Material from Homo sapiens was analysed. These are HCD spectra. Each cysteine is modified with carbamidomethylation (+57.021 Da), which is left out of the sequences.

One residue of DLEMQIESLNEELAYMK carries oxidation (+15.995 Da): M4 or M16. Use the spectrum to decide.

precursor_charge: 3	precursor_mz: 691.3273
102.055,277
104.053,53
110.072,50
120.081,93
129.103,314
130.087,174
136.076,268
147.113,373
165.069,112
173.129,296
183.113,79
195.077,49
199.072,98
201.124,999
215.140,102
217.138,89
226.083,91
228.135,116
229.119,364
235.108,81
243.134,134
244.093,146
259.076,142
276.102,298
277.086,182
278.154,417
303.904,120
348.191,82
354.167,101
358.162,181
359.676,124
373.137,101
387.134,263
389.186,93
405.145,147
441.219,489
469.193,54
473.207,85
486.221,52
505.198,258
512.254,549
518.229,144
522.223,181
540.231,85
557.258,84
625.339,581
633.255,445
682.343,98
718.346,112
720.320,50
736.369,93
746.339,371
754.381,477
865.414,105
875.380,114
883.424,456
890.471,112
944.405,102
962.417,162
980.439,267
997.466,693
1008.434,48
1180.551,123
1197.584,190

ion(s): y4 at 512.254, y5 at 625.339 and y8 at 997.466 | fits: M4 | does not fit: M16. site: M4 | peptide: DLEM[Oxidation]QIESLNEELAYMK.

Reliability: 99%
Peak annotations: 102.055 -> imm E, 104.053 -> imm M, 129.103 -> y1-H2O, 130.087 -> y1-NH3, 136.076 -> imm Y, 147.113 -> y1, 201.124 -> a2, 215.140 -> internal LE-CO, 226.083 -> internal NE-H2O, 228.135 -> internal LN, 229.119 -> b2, 235.108 -> internal AY, 243.134 -> internal LE, 244.093 -> internal NE, 259.076 -> internal EM[Oxidation]-H2O, 276.102 -> internal M[Oxidation]Q, 277.086 -> internal EM[Oxidation], 278.154 -> y2, 348.191 -> internal LAY, 358.162 -> b3, 373.137 -> internal NEE, 387.134 -> internal EM[Oxidation]Q-H2O, 389.186 -> internal M[Oxidation]QI, 405.145 -> internal EM[Oxidation]Q, 441.219 -> y3, 486.221 -> internal LNEE, 505.198 -> b4, 512.254 -> y4, 518.229 -> internal LEM[Oxidation]Q, 625.339 -> y5, 633.255 -> b5, 682.343 -> b6-CH4SO, 718.346 -> a6, 736.369 -> y6-H2O, 746.339 -> b6, 754.381 -> y6, 865.414 -> y7-H2O, 875.380 -> b7, 883.424 -> y7, 944.405 -> b8-H2O, 962.417 -> b8, 980.439 -> y8-NH3, 997.466 -> y8, 1180.551 -> y10-NH3, 1197.584 -> y10